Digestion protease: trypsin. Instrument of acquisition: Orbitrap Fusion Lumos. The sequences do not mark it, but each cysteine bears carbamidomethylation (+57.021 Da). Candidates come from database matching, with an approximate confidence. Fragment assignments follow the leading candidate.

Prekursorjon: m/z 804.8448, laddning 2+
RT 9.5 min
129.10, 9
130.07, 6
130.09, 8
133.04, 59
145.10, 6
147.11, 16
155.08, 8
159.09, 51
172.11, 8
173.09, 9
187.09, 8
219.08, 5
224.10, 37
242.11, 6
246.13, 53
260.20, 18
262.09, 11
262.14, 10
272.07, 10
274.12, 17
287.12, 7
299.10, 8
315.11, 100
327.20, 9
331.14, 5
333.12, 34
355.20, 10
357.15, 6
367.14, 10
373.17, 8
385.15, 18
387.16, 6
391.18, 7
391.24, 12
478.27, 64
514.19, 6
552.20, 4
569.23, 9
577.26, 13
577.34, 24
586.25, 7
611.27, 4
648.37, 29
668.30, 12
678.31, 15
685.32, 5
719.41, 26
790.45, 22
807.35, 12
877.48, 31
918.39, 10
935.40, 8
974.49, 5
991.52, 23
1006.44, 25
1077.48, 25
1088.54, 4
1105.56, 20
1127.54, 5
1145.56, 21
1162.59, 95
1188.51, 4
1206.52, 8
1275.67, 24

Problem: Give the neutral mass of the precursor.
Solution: A neutral mass of 1607.675 Da follows from (m/z − 1.00728) × 2.

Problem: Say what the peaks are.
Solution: y1 147.11, y2 262.14, y3 391.18, y4 577.26, y5 678.31, y6 807.35, y7 935.40, y8 1006.44, y9 1077.48, y10 1206.52, y1-H2O 129.10, y1-NH3 130.09, y3-H2O 373.17, y7-NH3 918.39, y10-H2O 1188.51, b3-H2O 385.15, b4-H2O 514.19, internal WEA 387.16, W immonium 159.09

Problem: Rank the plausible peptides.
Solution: ESWEAAQETWEDK
Estimated probability: 99%

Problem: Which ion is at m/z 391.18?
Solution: Identity of m/z 391.18: y3 - the last 3 residues (EDK), charge 1+.

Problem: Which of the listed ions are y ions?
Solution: y1, y2, y3, y4, y5, y6, y7, y8, y9 and y10.

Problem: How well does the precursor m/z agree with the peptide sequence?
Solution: Theory gives m/z 804.8443; the error is then +0.7 ppm.

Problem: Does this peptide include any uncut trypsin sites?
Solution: No missed cleavages.